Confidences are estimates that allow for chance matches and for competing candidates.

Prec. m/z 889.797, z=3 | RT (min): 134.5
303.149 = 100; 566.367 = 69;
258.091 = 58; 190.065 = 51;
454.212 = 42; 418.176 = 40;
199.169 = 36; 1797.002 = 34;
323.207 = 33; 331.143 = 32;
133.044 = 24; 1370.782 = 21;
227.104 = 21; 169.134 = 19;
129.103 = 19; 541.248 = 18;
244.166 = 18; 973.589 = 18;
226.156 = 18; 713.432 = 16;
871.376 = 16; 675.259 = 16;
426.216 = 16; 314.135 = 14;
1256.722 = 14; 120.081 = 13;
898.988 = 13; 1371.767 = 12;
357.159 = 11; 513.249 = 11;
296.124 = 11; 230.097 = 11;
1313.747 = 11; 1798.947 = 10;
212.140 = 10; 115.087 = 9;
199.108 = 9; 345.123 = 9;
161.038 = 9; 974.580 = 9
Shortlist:
  (+57.02)-C(+57.02)ISPC(+57.02)PVPESLGGPSVFIFPPKPK: 35%
Measured neutral mass: 2666.369 Da
Assigned peaks: 244.166 [y2+] | 566.367 [y5+] | 713.432 [y6+] | 973.589 [y8+] | 1256.722 [y11+] | 1313.747 [y12+] | 1370.782 [y13+] | 1797.002 [y17+] | 898.988 [y17++] | 331.143 [b2+] | 418.176 [b3+] | 675.259 [b5+] | 871.376 [b7+] | 129.103 [y1-H2O+] | 226.156 [y2-H2O+] | 190.065 [a1+] | 303.149 [a2+] | 199.108 [internal-PE-CO] | 227.104 [internal-PE] | 230.097 [internal-PC(+57.02)-CO] | 258.091 [internal-PC(+57.02)] | 296.124 [internal-PES-H2O] | 314.135 [internal-PES] | 323.207 [internal-PPK] | 345.123 [internal-SPC(+57.02)] | 357.159 [internal-C(+57.02)PV] | 454.212 [internal-PC(+57.02)PV] | 120.081 [imm F] | 133.044 [imm C(cam)]

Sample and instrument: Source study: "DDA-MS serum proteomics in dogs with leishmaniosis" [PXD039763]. Material from Canis lupus familiaris was analysed. Sample details: material: serum; extract: SCX elution 100 mM NH4HCO3. The protease here was trypsin. The peptides were measured on Q Exactive.